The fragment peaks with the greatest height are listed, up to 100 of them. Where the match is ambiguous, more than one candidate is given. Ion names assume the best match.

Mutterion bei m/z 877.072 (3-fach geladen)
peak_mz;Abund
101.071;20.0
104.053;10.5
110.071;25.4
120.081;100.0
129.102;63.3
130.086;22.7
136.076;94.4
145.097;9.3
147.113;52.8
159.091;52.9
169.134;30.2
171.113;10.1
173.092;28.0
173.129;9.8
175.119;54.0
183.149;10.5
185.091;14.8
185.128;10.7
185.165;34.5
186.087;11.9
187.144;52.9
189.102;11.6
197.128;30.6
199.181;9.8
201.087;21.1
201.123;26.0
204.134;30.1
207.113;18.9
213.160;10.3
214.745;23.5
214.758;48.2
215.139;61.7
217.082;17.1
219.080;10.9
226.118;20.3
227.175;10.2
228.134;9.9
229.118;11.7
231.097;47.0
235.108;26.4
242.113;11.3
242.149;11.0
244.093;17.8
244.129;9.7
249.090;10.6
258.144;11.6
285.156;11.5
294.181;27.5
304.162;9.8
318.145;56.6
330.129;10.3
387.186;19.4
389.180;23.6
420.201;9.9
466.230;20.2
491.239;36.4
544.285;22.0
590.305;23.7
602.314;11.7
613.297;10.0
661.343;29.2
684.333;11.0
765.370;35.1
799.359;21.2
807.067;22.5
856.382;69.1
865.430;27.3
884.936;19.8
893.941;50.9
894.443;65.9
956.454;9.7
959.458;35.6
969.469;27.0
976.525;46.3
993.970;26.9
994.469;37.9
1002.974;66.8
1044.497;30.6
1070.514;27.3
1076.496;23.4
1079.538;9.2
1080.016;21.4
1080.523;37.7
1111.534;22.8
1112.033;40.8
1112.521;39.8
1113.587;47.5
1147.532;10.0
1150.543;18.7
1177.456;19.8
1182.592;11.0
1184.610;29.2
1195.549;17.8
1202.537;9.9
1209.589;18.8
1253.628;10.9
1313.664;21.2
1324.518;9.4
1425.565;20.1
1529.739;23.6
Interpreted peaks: 104.053 immonium M; 110.071 immonium H; 120.081 immonium F; 175.119 y1; 207.113 a2; 226.118 TAA-H2O internal; 235.108 b2; 242.149 AVA internal; 244.129 TAA internal; 258.144 GSI internal; 318.145 b3-H2O; 330.129 EEA internal; 389.180 b4-H2O; 420.201 y3; 491.239 y4; 590.305 y5; 661.343 y6; 765.370 y14 2+; 865.430 y16 2+; 884.936 y17-H2O 2+; 893.941 y17 2+; 894.443 y17 2+ 13C; 959.458 y18 2+; 976.525 y9; 993.970 y19-H2O 2+; 994.469 y19-NH3 2+; 1002.974 y19 2+; 1044.497 y20-CH4SO 2+; 1076.496 y20 2+; 1113.587 y10; 1147.532 y22 2+; 1184.610 y11; 1313.664 y12; 1529.739 y14
Top hit: FSTAAM(ox)SMGSISEEAHTTLAVAMNR
ID confidence: firm, 99%
Molecular formula: C108H177N31O39S3 | Intensity explained: 41% | Cleavages seen: 17 of 24 | Observed mass: 2628.194 Da | Stretches of unproven order: F1-S2, S10-I11, S12-E13, T17-L19, M23-N24
Apparently also in the isolation window: EALDKLNAEQDDSMTLGDAFGDFK (3+), giving 147.113 y1; 201.087 b2; 294.181 y2; 466.230 y4; 613.297 y5; 684.333 y6; 799.359 y7; 856.382 y8; 969.469 y9; 1070.514 y10

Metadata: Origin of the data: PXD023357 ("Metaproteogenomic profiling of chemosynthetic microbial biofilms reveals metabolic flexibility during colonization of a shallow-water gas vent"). Sample details: organism: microbial mat metagenome (Epsilon- and Gammaproteobacteria); material: filamentous microbial biofilm; setting: shallow-water marine gas vent, about 3 m depth; extract: total protein, Laemmli buffer and urea, in-gel trypsin digest; method: label-free nanoLC-MS/MS, C18, Q Exactive HF, data-dependent acquisition. Protein cleavage by trypsin.